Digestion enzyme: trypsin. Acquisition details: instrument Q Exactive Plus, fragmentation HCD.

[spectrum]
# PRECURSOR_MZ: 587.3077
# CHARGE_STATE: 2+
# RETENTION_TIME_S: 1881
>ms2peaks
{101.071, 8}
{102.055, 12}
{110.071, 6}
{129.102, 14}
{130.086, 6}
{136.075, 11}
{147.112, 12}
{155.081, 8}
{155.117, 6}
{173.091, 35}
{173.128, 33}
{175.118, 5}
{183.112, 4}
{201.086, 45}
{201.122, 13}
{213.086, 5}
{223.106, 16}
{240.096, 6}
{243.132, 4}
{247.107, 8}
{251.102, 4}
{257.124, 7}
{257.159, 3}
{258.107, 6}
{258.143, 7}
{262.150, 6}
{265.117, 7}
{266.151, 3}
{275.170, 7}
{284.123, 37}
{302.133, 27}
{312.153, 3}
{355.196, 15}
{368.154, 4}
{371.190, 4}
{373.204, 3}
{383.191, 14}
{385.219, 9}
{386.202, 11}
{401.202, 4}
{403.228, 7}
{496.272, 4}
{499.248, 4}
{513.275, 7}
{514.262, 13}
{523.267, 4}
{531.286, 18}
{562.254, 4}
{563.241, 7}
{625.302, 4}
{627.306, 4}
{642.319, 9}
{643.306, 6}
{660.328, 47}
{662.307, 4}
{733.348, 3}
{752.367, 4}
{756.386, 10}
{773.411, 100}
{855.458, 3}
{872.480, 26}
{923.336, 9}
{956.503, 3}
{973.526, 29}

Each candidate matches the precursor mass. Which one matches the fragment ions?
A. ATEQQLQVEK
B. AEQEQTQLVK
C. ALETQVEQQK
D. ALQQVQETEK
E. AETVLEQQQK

The peptide is AETVLEQQQK (E). How many b and y ions does each candidate match? 4 for A, 3 for B, 3 for C, 1 for D and 11 for E.

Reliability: very high, 99%
Fragment ions:
* 101.071 = imm. Q
* 102.055 = imm. E
* 129.102 = y1-H2O
* 130.086 = y1-NH3
* 147.112 = y1
* 173.091 = a2
* 173.128 = internal-TV-CO
* 183.112 = internal-TV-H2O
* 201.086 = b2
* 201.122 = internal-TV
* 240.096 = internal-EQ-H2O
* 243.132 = internal-LE
* 257.124 = internal-QQ
* 257.159 = y2-H2O
* 258.107 = internal-EQ
* 258.143 = y2-NH3
* 275.170 = y2
* 284.123 = b3-H2O
* 302.133 = b3
* 371.190 = internal-LEQ
* 373.204 = a4
* 383.191 = b4-H2O
* 385.219 = y3-H2O
* 386.202 = y3-NH3
* 401.202 = b4
* 403.228 = y3
* 496.272 = b5-H2O
* 499.248 = internal-LEQQ
* 513.275 = y4-H2O
* 514.262 = y4-NH3
* 531.286 = y4
* 642.319 = y5-H2O
* 643.306 = y5-NH3
* 660.328 = y5
* 756.386 = y6-NH3
* 773.411 = y6
* 855.458 = y7-NH3
* 872.480 = y7
* 956.503 = y8-NH3
* 973.526 = y8